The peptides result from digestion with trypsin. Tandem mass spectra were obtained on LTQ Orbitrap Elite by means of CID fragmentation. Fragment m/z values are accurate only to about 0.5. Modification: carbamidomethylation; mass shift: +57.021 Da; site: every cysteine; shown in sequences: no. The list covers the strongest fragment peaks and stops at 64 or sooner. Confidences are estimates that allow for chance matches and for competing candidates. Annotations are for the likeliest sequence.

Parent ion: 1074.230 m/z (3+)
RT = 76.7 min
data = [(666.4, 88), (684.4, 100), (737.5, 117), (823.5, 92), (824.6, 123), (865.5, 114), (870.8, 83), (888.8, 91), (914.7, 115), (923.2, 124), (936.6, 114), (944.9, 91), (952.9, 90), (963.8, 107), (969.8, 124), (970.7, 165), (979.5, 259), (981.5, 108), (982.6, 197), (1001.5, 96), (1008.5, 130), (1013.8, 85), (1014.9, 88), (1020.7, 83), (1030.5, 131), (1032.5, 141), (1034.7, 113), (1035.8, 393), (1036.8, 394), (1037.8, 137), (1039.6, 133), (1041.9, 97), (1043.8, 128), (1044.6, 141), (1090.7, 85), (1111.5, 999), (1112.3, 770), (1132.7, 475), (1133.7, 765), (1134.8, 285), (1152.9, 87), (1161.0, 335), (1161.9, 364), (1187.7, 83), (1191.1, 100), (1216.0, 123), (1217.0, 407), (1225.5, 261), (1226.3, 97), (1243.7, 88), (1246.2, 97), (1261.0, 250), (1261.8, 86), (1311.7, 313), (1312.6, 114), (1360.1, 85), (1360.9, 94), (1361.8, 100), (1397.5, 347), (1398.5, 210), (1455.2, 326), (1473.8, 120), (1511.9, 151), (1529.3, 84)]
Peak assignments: y6 (737.5), y7 +S (824.6), y9 +VI (1036.8), y10 +P (1133.7), y12 +NI (1360.9), y13 +L (1473.8), y15²⁺ +EH (870.8), y17²⁺ +IS (970.7), y18²⁺ +Q (1034.7), y20²⁺ +GP (1111.5), y21²⁺ +V (1161.0), y22²⁺ +Q (1225.5), y23²⁺ +A (1261.0), y24²⁺ +T (1311.7), y26²⁺ +GD (1397.5), y27²⁺ +D (1455.2), b20²⁺ (1044.6), b10-H2O (981.5), b17-H2O²⁺ (865.5), b20-H2O²⁺ (1035.8), y9+i (1037.8), y10+i (1134.8), y12+i (1361.8)
Call: QAIDGDTAQVGPQISEHLNIPVISYAQN[Deamidated]LK - toss-up, 40%; else QAIDGDTAQVGPQISEHLNIPVISYAQ[Deamidated]NLK - long shot, 25%; else QAIDGDTAQVGPQISEHLN[Deamidated]IPVISYAQNLK - long shot, 20%
Precursor neutral mass: 3219.668 Da